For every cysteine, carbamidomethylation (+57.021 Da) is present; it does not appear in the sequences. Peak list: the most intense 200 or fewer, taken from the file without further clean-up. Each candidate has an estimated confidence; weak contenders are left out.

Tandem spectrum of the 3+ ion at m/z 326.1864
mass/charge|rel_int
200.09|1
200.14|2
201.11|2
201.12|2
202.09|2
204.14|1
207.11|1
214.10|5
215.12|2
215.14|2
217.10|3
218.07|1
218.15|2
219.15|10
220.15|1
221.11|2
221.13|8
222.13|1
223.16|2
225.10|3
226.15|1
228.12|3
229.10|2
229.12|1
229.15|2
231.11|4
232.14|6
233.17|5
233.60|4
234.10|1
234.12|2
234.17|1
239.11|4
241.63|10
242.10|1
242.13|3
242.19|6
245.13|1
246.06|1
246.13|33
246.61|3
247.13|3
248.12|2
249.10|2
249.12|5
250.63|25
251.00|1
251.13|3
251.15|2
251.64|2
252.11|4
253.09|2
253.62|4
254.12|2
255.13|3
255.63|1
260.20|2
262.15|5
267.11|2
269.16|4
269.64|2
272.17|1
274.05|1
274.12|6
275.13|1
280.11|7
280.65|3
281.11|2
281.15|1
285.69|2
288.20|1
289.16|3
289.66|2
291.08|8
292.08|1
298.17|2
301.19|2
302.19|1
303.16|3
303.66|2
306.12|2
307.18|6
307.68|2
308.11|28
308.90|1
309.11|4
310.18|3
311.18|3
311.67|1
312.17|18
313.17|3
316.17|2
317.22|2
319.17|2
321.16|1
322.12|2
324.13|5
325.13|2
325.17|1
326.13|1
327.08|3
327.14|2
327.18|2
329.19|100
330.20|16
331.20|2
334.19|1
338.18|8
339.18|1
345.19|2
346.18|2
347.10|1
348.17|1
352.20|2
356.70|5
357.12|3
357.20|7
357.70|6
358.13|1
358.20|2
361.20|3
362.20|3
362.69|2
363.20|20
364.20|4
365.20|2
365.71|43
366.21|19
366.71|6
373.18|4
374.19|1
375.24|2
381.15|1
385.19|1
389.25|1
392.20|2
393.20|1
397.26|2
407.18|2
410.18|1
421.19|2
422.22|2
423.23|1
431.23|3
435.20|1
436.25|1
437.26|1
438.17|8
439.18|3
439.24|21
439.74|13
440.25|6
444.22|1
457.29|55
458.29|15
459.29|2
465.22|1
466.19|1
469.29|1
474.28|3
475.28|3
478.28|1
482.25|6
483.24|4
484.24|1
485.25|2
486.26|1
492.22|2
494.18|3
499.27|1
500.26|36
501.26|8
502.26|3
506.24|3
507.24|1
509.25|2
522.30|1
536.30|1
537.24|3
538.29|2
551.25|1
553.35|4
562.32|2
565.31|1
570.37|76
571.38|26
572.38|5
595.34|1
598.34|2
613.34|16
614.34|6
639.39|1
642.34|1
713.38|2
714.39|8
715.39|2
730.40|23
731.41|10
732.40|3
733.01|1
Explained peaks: 232.14 y2, 329.19 y3, 457.29 y4, 229.15 y4^2+, 570.37 y5, 285.69 y5^2+, 730.40 y6, 365.71 y6^2+, 439.24 y7^2+, 407.18 b3, 215.12 y2-NH3, 311.18 y3-H2O, 312.17 y3-NH3, 553.35 y5-NH3, 713.38 y6-NH3, 357.20 y6-NH3^2+, 316.17 b5-NH3^2+, 219.15 a2, 226.15 KP internal, 242.19 LK internal, 246.13 CL-CO internal, 274.12 CL internal, 280.11 FC-CO internal, 308.11 FC internal, 421.19 FCL internal, 499.27 CLKP internal, 220.15 a2 iso1, 247.13 CL-CO internal iso1, 275.13 CL internal iso1, 281.11 FC-CO internal iso1, 309.11 FC internal iso1, 313.17 y3-NH3 iso1, 330.20 y3 iso1, 331.20 y3 iso2, 357.70 y6-NH3^2+ iso1, 358.20 y6-NH3^2+ iso2, 366.21 y6^2+ iso1, 366.71 y6^2+ iso2, 439.74 y7^2+ iso1, 440.25 y7^2+ iso2, 458.29 y4 iso1, 459.29 y4 iso2, 571.38 y5 iso1, 572.38 y5 iso2, 731.41 y6 iso1
Proposed peptide: VFCLKPGR [0.99]
Formula: C44H73N13O10S; Precursor mass error: +5.1 ppm; Share of listed intensity explained: 56%; Protein's organism: Galleria mellonella; Stretches of unproven order: G7-R8

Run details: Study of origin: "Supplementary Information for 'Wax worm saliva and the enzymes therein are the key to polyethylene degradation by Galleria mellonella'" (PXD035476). The sample material stems from Galleria mellonella. The sample: material: saliva; time: larva; medium: beeswax. The sample was digested using trypsin. MS/MS acquired on Q Exactive HF.